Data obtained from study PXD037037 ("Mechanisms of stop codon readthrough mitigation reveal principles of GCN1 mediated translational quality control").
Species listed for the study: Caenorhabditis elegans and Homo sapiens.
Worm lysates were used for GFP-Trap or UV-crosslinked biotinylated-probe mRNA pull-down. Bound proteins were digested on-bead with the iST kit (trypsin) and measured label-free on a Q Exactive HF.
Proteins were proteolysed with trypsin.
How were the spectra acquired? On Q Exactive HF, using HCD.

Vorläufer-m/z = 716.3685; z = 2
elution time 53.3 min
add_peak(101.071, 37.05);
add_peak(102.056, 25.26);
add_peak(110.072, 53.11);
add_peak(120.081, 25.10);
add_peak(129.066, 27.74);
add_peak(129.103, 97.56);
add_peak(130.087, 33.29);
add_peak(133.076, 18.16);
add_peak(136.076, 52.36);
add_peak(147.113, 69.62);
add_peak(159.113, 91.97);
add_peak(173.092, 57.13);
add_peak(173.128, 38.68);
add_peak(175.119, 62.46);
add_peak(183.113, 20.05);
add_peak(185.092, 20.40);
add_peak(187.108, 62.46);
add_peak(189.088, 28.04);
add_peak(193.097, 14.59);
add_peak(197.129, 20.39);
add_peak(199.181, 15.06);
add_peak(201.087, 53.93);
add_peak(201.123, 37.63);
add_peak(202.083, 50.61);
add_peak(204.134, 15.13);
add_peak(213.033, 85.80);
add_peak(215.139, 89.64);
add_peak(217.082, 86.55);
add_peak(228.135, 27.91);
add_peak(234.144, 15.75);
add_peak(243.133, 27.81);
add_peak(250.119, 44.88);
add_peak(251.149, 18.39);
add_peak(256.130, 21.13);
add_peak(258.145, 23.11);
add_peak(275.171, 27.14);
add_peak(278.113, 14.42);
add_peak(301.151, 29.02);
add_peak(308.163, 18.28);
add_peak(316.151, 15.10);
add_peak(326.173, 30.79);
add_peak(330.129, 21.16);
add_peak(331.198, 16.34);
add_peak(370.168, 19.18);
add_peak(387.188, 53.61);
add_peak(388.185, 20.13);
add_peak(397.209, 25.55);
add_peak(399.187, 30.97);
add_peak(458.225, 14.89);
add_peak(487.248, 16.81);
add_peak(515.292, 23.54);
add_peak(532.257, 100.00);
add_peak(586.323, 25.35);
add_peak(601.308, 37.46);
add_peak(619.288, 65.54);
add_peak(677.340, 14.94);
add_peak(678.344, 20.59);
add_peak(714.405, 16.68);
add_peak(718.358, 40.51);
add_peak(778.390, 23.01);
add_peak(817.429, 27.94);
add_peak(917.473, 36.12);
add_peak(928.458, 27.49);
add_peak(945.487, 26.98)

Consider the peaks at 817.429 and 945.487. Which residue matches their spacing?
Here the gap is 128.058, a match for glutamine (Q) with its residue mass of 128.059.

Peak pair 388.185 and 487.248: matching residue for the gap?
They sit 99.063 apart, and that matches valine (V) (residue mass 99.068).

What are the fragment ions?
147.113 = y1 +K, 275.171 = y2 +Q, 532.257 = y4 +PC(+57.02), 619.288 = y5 +S, 718.358 = y6 +V, 817.429 = y7 +V, 945.487 = y8 +Q, 187.108 = b2 +SV, 388.185 = b4 +SN, 487.248 = b5 +V, 129.103 = y1-H2O, 130.087 = y1-NH3, 258.145 = y2-NH3, 928.458 = y8-NH3, 256.130 = b3-H2O, 159.113 = a2, 301.151 = int. VSN, 101.071 = immonium Q

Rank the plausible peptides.
SVSNVQVVSPC(+57.02)QK
ID confidence: 99%

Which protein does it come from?
Phosphoethanolamine N-methyltransferase 2 (pmt-2, Q22993, Caenorhabditis elegans), residues 22 to 34.

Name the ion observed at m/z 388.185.
The peak at m/z 388.185 is the ion b4, which here means the first 4 residues (SVSN), charge 1+.

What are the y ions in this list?
y1, y2, y4, y5, y6, y7 and y8.

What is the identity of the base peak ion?
Peak at m/z 532.257, assigned y4: the last 4 residues (PCQK), charge 1+.